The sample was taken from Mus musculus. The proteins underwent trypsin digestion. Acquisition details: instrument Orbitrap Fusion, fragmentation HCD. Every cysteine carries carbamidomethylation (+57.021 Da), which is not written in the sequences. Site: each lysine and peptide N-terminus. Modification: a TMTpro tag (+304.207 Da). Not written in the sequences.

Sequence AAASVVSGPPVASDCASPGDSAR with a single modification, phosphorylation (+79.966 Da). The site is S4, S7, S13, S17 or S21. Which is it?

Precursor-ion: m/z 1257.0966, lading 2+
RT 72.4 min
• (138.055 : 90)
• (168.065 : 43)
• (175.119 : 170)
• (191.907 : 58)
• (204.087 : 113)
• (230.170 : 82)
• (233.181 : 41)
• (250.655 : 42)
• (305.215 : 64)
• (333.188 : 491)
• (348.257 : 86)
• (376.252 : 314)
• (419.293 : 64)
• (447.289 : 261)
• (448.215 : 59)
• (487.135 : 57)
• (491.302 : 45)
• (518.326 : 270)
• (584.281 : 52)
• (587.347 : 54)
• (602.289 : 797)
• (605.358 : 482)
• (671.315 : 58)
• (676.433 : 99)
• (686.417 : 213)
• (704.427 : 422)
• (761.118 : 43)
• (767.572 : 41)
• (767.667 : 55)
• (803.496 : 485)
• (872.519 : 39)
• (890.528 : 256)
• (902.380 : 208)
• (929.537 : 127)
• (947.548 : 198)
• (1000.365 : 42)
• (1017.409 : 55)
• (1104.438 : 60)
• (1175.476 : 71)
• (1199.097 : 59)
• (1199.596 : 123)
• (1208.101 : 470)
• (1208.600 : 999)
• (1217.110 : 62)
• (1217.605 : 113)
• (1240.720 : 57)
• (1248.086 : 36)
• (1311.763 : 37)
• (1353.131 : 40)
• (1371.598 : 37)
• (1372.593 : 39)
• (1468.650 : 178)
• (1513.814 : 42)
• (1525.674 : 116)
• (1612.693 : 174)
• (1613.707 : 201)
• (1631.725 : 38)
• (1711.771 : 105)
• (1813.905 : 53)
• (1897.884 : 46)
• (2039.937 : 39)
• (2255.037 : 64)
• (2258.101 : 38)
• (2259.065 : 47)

The modification is placed on S17, which gives AAASVVSGPPVASDCAS[Phospho]PGDSAR. With the modification on S17 there is a fit to y9 at 1000.365 and b14 at 1513.814; with it on S13 there is not. y3 at 333.188, y4 at 448.215 and y6 at 602.289 can be matched with the modification on S17, but not with it on S21. Take b7 at 890.528, b8 at 947.548 and b11 at 1240.720: this evidence fits S17 and not S7.

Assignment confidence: 0.99
Peak annotations: 175.119 y1; 305.215 intact tag; 333.188 y3; 348.257 a1; 376.252 b1; 419.293 a2; 447.289 b2; 448.215 y4; 518.326 b3; 584.281 y6-18; 587.347 b4-18; 602.289 y6; 605.358 b4; 671.315 y7-98; 676.433 a5; 686.417 b5-18; 704.427 b5; 803.496 b6; 872.519 b7-18; 890.528 b7; 902.380 y9-98; 929.537 b8-18; 947.548 b8; 1000.365 y9; 1017.409 y10-98; 1104.438 y11-98; 1175.476 y12-98; 1208.101 prec-98(2+); 1208.600 prec-98(2+) isotope; 1240.720 b11; 1248.086 prec-18(2+); 1311.763 b12; 1371.598 y14-98; 1372.593 y14-98 isotope; 1468.650 y15-98; 1513.814 b14; 1525.674 y16-98; 1612.693 y17-98; 1613.707 y17-98 isotope; 1711.771 y18-98; 1813.905 b17-98; 1897.884 y20-98; 2039.937 y22-98